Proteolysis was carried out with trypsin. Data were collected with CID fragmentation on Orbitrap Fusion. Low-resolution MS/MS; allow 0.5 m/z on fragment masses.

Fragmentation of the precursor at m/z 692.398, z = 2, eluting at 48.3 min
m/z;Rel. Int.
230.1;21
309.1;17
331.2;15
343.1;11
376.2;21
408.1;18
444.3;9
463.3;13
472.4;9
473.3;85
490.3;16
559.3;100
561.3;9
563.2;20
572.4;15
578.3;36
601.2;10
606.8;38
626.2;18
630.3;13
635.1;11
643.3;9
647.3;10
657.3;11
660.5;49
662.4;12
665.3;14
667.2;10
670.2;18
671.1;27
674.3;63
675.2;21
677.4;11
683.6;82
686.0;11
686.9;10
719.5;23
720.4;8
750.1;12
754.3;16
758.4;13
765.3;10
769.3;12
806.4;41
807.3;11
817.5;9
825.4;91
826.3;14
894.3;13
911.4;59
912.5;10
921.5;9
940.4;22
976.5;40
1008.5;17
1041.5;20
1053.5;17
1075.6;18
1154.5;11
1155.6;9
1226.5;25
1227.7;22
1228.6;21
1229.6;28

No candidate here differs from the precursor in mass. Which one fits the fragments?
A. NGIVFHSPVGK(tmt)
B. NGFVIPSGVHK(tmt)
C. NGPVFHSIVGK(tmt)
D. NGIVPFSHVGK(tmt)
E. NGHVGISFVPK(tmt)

Option E.

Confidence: 99%
Peaks accounted for:
mz,ion
376.2,y1
473.3,y2
572.4,y3
719.5,y4
806.4,y5
976.5,y7
1075.6,y8
606.8,y9++
309.1,b3
408.1,b4
578.3,b6
665.3,b7
911.4,b9
1008.5,b10
561.3,b6-NH3
647.3,b7-H2O
683.6,precursor-H2O++
720.4,y4 isotope
807.3,y5 isotope
912.5,b9 isotope